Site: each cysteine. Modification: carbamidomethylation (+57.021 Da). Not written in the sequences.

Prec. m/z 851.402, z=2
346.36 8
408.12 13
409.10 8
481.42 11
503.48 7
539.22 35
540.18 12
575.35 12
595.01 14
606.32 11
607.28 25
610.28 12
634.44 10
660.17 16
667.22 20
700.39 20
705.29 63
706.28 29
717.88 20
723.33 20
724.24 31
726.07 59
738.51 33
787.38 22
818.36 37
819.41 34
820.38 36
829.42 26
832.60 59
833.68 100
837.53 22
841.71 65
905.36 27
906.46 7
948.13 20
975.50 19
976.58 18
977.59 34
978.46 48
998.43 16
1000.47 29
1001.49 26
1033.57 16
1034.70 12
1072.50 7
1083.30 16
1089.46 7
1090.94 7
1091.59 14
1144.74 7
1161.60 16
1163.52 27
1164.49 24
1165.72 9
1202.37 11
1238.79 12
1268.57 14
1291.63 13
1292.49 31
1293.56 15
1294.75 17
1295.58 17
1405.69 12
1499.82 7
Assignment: TTGFGM(ox)IYDSLDYAK(+4)
Posterior probability: 0.90
Matched intensity: 12%; Bonds covered: 8 of 14; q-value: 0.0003; Protein: Small ribosomal subunit protein eS24 (RPS24, P62847); Location: 69-83; Organism: Homo sapiens; Residues the ladder does not order: G3-G5, D12-K15
Peak annotations: y8 (978.46), b7 (724.24), y6 (700.39), y9 (1091.59), y7^2 (408.12), y10 (1238.79), b11 (1202.37), b10-NH3 (1072.50), y13 (1499.82), b10 (1089.46)

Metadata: The sample was obtained from Homo sapiens. Conditions of this sample: strain: Flp-In T-REx 293; material: cells; time: 3 h induction. The peptides come from proteins digested with trypsin. The data come from LTQ Orbitrap Elite. Fragment m/z values are accurate only to about 0.5.